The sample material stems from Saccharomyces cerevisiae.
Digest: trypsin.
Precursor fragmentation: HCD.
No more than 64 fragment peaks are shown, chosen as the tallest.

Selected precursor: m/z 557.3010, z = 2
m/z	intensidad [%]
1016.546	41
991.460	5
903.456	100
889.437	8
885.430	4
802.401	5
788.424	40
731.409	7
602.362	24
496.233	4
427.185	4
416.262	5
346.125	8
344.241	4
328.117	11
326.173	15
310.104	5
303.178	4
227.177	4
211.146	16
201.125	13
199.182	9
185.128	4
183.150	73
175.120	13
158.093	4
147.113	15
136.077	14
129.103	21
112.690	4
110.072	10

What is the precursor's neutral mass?
First m/z − 1.00728, then × 2: 1112.587 Da.

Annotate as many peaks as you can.
903.456 is y8; 183.150 is a2; 1016.546 is y9; 788.424 is y7; 602.362 is y5; 211.146 is b2; 326.173 is b3; 175.120 is y1; 731.409 is y6; 416.262 is y3; 158.093 is y1-NH3; 885.430 is y8-H2O; 303.178 is y2

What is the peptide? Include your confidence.
PLDGESVIQR
Chance of being right: 0.99
Not ruled out: n/a

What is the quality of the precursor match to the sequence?
Using the theoretical m/z of 557.2986, one obtains an error of +4.4 ppm.

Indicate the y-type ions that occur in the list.
y1, y2, y3, y5, y6, y7, y8 and y9.